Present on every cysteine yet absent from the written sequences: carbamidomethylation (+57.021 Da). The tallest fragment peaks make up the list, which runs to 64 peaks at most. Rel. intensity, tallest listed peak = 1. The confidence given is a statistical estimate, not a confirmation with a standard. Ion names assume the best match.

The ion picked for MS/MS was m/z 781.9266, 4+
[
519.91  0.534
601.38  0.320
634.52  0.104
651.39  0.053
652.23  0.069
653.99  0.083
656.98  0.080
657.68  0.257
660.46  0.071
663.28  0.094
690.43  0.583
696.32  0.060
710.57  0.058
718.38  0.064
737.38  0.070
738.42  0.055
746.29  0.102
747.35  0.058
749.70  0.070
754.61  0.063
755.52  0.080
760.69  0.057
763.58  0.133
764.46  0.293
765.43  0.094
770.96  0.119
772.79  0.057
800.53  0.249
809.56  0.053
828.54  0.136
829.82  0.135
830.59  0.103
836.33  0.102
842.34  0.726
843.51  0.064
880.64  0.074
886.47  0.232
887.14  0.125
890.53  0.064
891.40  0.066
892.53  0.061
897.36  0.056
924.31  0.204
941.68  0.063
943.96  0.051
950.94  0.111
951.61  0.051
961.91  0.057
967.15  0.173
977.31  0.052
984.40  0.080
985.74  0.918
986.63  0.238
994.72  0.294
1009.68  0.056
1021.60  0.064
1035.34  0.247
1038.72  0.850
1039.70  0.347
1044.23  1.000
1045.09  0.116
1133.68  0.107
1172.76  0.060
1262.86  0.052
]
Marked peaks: 601.38 [y5] | 828.54 [y7 +NL] | 941.68 [y8 +L] | 1038.72 [y9 +P] | 519.91 [y9 2+] | 829.82 [b14 2+] | 950.94 [b16 2+ +LE] | 634.52 [b16 3+] | 994.72 [b17 2+ +S] | 1044.23 [b18 2+ +V] | 842.34 [b22 3+] | 1021.60 [y9-NH3] | 985.74 [b17-H2O 2+] | 1035.34 [b18-H2O 2+] | 1039.70 [y9 13C]
Likeliest peptide: KLN(+0.98)NLTFLYLDHNALESVPLNLPESLR
Chance of being right: 0.30
Alternative assignments: KLNN(+0.98)LTFLYLDHNALESVPLNLPESLR, 0.30; KLNNLTFLYLDHN(+0.98)ALESVPLNLPESLR, 0.25
Localization is not certain.
Neutral mass: 3123.677 Da

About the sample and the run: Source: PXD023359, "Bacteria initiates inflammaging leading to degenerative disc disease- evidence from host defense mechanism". organism=Homo sapiens. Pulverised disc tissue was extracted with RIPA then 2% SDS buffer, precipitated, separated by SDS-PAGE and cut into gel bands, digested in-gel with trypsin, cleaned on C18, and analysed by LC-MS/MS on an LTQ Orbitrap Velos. Sample conditions: clinical group: herniated disc. The enzyme used for digestion was trypsin. The peptide ions were fragmented by CID; the mass spectrometer was LTQ Orbitrap Velos. Fragment m/z values are accurate only to about 0.5.